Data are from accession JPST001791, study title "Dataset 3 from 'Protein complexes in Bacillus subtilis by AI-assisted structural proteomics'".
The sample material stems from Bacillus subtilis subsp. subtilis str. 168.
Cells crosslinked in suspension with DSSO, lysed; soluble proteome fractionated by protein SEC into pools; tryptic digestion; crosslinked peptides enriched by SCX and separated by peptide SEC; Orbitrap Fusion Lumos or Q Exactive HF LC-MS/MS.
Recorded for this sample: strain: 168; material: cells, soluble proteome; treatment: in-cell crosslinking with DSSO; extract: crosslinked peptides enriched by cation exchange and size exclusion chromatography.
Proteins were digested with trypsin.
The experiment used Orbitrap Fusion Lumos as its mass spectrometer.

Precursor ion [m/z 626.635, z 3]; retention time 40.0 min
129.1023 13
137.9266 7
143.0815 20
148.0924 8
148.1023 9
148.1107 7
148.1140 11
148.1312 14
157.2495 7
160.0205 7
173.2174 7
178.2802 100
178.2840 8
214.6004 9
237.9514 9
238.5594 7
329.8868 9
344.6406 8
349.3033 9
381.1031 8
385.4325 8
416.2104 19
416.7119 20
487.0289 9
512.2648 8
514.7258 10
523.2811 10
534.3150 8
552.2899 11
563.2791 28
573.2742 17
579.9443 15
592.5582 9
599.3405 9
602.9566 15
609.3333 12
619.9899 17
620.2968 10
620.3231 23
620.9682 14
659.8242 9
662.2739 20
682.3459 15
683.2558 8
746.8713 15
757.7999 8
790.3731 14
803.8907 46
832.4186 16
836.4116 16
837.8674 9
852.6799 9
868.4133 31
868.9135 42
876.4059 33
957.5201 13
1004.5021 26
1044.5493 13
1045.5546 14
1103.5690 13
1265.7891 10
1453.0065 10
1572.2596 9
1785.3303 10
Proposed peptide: AAENEM[+15.9949]IVTLDDQERK
Posterior probability: 90%
Modified residues: oxidation on M6
Elemental formula: C76H128N22O31S
Calculated mass: 1876.8837 Da
From protein: Phenylalanine--tRNA ligase beta subunit (pheT, P17922)
Precursor neutral mass: 1876.883 Da
Annotation: 129.10 = y(1)-H2O; 143.08 = b(2); 552.29 = y(9)++; 602.96 = y(15)+++; 682.35 = y(11)++; 746.87 = y(12)++; 790.37 = y(6); 803.89 = y(13)++; 836.41 = y(14)-CH4SO++; 868.41 = y(14)++; 868.91 = y(14)++ iso1; 1004.50 = y(8); 1103.57 = y(9)